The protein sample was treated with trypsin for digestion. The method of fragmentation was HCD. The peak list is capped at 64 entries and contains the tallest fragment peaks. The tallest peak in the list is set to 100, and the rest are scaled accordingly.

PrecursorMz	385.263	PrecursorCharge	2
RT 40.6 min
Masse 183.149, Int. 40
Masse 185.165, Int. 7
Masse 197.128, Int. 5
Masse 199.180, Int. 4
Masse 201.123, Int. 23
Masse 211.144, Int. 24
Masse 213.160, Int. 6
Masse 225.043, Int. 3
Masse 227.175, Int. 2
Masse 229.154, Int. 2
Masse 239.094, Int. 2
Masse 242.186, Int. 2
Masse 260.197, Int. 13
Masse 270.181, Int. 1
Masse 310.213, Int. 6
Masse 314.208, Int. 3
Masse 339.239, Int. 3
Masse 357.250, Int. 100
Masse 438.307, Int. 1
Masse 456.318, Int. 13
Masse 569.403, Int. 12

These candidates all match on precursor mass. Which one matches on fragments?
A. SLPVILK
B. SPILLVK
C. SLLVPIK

SLLVPIK, candidate C. The matched b and y ions number 3 for A, 0 for B and 6 for C.

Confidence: 0.99
Peak labels: internal PI-CO at 183.149 | internal LV-CO at 185.165 | internal VP at 197.128 | internal LL-CO at 199.180 | b2 at 201.123 | internal PI at 211.144 | internal LV at 213.160 | internal LL at 227.175 | y2-H2O at 242.186 | y2 at 260.197 | internal LVP at 310.213 | b3 at 314.208 | y3-H2O at 339.239 | y3 at 357.250 | y4-H2O at 438.307 | y4 at 456.318 | y5 at 569.403